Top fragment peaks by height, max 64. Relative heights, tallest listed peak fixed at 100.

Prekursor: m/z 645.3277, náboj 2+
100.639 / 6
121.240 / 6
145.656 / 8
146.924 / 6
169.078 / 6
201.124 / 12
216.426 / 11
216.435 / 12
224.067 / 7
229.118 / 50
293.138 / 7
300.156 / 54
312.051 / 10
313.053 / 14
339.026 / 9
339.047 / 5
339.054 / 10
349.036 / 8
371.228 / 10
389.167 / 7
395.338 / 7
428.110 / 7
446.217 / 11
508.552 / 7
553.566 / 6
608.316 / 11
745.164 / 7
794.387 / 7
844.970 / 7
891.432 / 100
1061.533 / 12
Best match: VEAVPGEGFQTR
Match confidence: very likely
Precursor mass error: -0.2 ppm
Share of listed intensity explained: 58%
Cleavages seen: 5 of 11
Precursor neutral mass: 1288.641 Da
Peptide ends: one end was not made by the enzyme
Order not fixed by the main ion series: V1-E2, G6-E7, G8-R12
Fragment assignments:
100.639 / 6 <none>
121.240 / 6 <none>
145.656 / 8 <none>
146.924 / 6 <none>
169.078 / 6 <none>
201.124 / 12 <a2>
216.426 / 11 <none>
216.435 / 12 <none>
224.067 / 7 <none>
229.118 / 50 <b2>
293.138 / 7 <none>
300.156 / 54 <b3>
312.051 / 10 <none>
313.053 / 14 <none>
339.026 / 9 <none>
339.047 / 5 <none>
339.054 / 10 <none>
349.036 / 8 <none>
371.228 / 10 <none>
389.167 / 7 <none>
395.338 / 7 <none>
428.110 / 7 <none>
446.217 / 11 <y8^2+>
508.552 / 7 <none>
553.566 / 6 <none>
608.316 / 11 <y5>
745.164 / 7 <none>
794.387 / 7 <y7>
844.970 / 7 <none>
891.432 / 100 <y8>
1061.533 / 12 <y10>

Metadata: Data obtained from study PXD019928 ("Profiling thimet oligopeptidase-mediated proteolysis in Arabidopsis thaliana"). Sample: Arabidopsis thaliana. Label-free peptidomics compares the endogenous leaf peptidome of wild-type Arabidopsis (Col-0) with a top1top2 thimet oligopeptidase double knockout to find putative TOP substrates in vivo. Three biological replicates per genotype were grown for 6 weeks and leaves harvested. Conditions of this sample: strain: Col-0; material: leaf (rosette); time: 6 weeks; extract: TCA/acetone extract, SCX peptide enrichment. Proteolysis was carried out with trypsin. The instrument in this experiment was Q Exactive HF-X.